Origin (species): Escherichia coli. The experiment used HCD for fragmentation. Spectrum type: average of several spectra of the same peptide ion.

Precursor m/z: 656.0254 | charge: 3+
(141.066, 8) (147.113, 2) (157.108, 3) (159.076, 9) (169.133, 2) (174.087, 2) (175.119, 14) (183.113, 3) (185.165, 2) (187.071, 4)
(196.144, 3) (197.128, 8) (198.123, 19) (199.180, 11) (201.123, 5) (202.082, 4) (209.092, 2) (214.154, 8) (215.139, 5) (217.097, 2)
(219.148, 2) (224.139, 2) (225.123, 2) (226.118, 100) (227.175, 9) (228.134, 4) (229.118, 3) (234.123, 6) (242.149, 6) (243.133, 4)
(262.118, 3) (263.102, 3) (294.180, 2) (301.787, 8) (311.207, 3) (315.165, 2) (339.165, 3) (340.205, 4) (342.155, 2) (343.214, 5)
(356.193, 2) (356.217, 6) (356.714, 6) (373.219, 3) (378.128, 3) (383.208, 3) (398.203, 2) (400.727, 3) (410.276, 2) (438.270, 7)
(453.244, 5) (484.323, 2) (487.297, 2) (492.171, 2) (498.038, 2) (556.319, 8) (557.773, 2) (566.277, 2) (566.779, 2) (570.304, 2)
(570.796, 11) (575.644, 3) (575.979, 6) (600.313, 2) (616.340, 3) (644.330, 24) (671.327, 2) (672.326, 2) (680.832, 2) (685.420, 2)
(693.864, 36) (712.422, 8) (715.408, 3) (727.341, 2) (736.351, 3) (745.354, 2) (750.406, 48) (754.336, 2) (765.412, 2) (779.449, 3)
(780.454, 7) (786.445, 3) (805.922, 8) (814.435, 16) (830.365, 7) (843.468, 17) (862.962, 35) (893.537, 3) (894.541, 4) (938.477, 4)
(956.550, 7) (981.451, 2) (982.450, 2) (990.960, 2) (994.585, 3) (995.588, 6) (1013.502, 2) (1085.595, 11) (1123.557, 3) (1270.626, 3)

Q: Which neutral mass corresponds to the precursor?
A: 1965.054 Da, where the mass equals 3 times (m/z − 1.00728).

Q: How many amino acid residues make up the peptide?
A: Its length is 19 residues.

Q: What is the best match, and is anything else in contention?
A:
- AGIPQIVFGQGADRPVNAR (0.99)

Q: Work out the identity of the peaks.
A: 157.11 -> y1-H2O, 175.12 -> y1, 214.15 -> a3, 224.14 -> b3-H2O, 242.15 -> b3, 356.71 -> y6²⁺, 438.27 -> PQIV internal, 556.32 -> y5, 570.80 -> y11²⁺, 575.64 -> y16³⁺, 575.98 -> y16³⁺ isotope, 644.33 -> y12²⁺, 693.86 -> y13²⁺, 712.42 -> y6, 750.41 -> y14²⁺, 805.92 -> y15-NH3²⁺, 814.44 -> y15²⁺, 862.96 -> y16²⁺, 938.48 -> y9-NH3, 1123.56 -> y11-NH3, 1270.63 -> y12-NH3